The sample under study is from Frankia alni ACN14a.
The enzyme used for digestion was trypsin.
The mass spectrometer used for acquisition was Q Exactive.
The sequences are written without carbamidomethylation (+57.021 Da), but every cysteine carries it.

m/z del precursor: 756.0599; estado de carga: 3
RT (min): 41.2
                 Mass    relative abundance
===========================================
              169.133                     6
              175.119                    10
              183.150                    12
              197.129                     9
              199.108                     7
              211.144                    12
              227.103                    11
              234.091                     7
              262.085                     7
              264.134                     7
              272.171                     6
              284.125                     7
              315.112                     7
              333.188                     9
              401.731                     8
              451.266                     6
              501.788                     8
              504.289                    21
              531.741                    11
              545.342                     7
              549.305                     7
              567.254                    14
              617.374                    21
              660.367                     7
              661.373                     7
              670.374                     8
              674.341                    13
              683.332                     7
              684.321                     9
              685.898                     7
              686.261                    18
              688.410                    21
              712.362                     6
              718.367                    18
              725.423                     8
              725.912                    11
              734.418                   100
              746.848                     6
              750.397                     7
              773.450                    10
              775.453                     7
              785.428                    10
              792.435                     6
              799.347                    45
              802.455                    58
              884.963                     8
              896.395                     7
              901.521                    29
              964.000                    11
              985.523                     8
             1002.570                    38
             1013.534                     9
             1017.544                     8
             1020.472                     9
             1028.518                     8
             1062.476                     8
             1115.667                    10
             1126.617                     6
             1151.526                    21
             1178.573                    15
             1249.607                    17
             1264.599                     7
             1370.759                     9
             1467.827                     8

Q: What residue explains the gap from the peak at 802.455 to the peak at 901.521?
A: That is a gap of 99.066, so it matches valine (V) (residue mass 99.068).

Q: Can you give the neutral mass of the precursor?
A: Taking the proton mass 1.00728 off the m/z and then multiplying by 3 gives 2265.158 Da.

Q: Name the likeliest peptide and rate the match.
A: LPEGTADDPPSALTVNALSNRK - almost certain, 99%

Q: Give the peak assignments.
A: 183.15 -> a2 | 199.11 -> internal-PE-CO | 211.14 -> b2 | 227.10 -> internal-PE | 284.13 -> internal-PEG | 401.73 -> y7++ | 451.27 -> y8++ | 501.79 -> y9++ | 504.29 -> y4 | 617.37 -> y5 | 684.32 -> b7 | 685.90 -> y13++ | 688.41 -> y6 | 718.37 -> y21+++ | 725.91 -> y14-NH3++ | 734.42 -> y14++ | 785.43 -> y7-NH3 | 799.35 -> b8 | 802.46 -> y7 | 884.96 -> y17++ | 896.40 -> b9 | 901.52 -> y8 | 964.00 -> y19++ | 1002.57 -> y9 | 1028.52 -> y20++ | 1062.48 -> b11-H2O | 1151.53 -> b12 | 1264.60 -> b13 | 1467.83 -> y14